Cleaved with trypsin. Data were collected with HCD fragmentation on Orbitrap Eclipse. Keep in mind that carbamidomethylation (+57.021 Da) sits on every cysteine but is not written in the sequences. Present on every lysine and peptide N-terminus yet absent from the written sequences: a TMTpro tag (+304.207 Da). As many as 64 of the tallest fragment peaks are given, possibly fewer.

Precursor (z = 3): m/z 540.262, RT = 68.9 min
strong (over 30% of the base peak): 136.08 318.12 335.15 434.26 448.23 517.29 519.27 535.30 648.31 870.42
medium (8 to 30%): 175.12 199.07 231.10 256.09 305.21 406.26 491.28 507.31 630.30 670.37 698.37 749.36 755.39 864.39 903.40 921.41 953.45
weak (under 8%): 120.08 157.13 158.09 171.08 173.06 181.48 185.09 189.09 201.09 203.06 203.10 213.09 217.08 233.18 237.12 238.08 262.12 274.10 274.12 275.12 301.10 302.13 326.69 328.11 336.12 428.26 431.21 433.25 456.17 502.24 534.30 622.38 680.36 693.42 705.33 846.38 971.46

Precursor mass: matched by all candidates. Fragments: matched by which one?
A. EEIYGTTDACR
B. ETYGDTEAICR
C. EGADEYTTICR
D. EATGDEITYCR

B, which is ETYGDTEAICR. Matched ions (b and y): 3 for A, 14 for B, 5 for C and 3 for D.

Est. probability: 0.99
Labelled peaks:
  175.12 y1
  335.15 y2
  448.23 y3
  519.27 y4
  648.31 y5
  749.36 y6
  864.39 y7
  921.41 y8
  434.26 b1
  535.30 b2
  698.37 b3
  755.39 b4
  870.42 b5
  971.46 b6
  158.09 y1-NH3
  318.12 y2-NH3
  431.21 y3-NH3
  502.24 y4-NH3
  630.30 y5-H2O
  846.38 y7-H2O
  903.40 y8-H2O
  517.29 b2-H2O
  680.36 b3-H2O
  953.45 b6-H2O
  406.26 a1
  507.31 a2
  670.37 a3
  173.06 internal GD
  189.09 internal DT-CO
  199.07 internal DT-H2O
  201.09 internal EA
  203.10 internal TE-CO
  213.09 internal TE-H2O
  217.08 internal DT
  231.10 internal TE
  256.09 internal GDT-H2O
  274.10 internal GDT
  274.12 internal IC
  302.13 internal TEA
  336.12 internal YGD
  136.08 imm Y
  305.21 intact tag